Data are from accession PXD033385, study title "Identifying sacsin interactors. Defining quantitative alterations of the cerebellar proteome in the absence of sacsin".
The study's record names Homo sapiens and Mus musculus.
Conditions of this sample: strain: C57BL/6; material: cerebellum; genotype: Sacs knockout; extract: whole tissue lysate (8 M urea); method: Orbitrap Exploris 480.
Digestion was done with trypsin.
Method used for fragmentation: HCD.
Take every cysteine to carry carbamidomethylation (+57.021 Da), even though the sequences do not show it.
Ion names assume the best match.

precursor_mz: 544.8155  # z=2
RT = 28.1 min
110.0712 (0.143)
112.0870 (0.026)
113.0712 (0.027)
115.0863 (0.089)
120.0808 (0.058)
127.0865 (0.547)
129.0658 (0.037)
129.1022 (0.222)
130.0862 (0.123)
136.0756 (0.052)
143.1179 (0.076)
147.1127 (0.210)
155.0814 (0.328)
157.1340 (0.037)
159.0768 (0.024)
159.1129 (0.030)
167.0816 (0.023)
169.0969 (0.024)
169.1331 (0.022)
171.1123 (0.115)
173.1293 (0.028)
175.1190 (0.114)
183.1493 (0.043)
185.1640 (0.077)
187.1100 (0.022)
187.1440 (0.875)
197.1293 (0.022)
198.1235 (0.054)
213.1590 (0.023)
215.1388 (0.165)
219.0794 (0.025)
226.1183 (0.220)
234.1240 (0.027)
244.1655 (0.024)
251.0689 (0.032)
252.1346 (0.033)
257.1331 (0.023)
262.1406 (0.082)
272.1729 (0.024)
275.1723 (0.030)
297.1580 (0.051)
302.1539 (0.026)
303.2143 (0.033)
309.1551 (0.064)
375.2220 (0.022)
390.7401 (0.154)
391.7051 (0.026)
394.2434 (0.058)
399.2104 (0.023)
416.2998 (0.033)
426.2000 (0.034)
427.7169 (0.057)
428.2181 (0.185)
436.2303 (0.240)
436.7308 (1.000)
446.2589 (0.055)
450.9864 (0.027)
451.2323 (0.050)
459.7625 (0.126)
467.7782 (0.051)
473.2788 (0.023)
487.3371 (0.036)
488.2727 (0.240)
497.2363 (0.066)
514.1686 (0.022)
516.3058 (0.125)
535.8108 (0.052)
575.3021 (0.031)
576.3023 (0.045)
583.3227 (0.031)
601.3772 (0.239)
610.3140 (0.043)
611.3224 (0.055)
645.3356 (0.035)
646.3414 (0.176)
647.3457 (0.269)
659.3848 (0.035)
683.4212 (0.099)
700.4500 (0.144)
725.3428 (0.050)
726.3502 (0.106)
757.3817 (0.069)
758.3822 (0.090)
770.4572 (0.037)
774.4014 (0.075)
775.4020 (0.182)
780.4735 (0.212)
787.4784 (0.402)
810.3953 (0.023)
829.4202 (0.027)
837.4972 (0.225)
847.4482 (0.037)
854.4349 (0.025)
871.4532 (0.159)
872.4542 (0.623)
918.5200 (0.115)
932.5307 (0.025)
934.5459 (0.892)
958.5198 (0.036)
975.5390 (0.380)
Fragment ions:
112.09,immonium R-NH3
129.10,y1-H2O
130.09,y1-NH3
143.12,a2
147.11,y1
171.11,b2
302.15,b3
303.21,y2
394.24,y7++
416.30,y3
459.76,y8++
487.34,y4
488.27,y9++
535.81,p-H2O++
601.38,y5
683.42,y6-NH3
700.45,y6
770.46,y7-NH3
787.48,y7
918.52,y8
958.52,y9-NH3
975.54,y9
Peptide call: IGMSVNAIRK
Est. probability: 0.50
Also possible: IGMSVNALRK (0.50)
These differ only by I and L, which have the same mass.
Precursor neutral mass: 1087.616 Da
Likely interfering peptide: TLPQAEALDK, 2+, precursor 543.29. Ions: b2 215.14, y2 262.14, y3 375.22, y4 446.26, y5 575.30, y6 646.34, y7 774.40, y8 871.45